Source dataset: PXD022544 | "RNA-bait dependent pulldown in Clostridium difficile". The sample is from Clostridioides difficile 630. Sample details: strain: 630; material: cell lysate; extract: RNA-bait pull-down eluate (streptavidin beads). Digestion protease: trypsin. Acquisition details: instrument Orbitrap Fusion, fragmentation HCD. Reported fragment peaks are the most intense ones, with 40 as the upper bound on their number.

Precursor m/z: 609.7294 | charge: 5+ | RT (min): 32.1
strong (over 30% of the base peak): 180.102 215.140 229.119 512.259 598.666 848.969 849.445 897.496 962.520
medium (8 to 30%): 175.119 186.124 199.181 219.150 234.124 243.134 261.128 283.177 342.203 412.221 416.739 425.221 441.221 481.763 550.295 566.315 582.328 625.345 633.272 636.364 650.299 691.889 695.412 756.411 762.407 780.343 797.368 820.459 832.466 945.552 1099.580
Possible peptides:
1. IM(ox)NFGAFVEILPGKEGLLHISHIAHER 99%
Mods: oxidation on M2; Calculated monoisotopic mass: 3043.6066 Da; Matched intensity: 78%; Backbone bonds with an ion: 17 of 26; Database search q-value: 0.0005; Order taken from the database: I1-M2, N3-A6, V8-I10, G16-L18, H25-E26
Matched peaks:
- 175.119: y1
- 186.124: int(GK)
- 215.140: int(EI-CO)
- 229.119: int(VE)
- 243.134: int(EI)
- 261.128: b2
- 283.177: int(PGK)
- 342.203: int(VEI)
- 412.221: int(PGKE)
- 425.221: y7++
- 441.221: y3
- 481.763: y8++
- 512.259: y4
- 550.295: y9++
- 566.315: y15+++
- 582.328: int(PGKEGL)
- 598.666: y16+++
- 625.345: y5
- 633.272: b6-NH3
- 636.364: y17+++
- 650.299: b6
- 691.889: y12++
- 756.411: y13++
- 762.407: y6
- 780.343: b7-NH3
- 797.368: b7
- 820.459: y14++
- 848.969: y15++
- 897.496: y16++
- 962.520: y8
- 1099.580: y9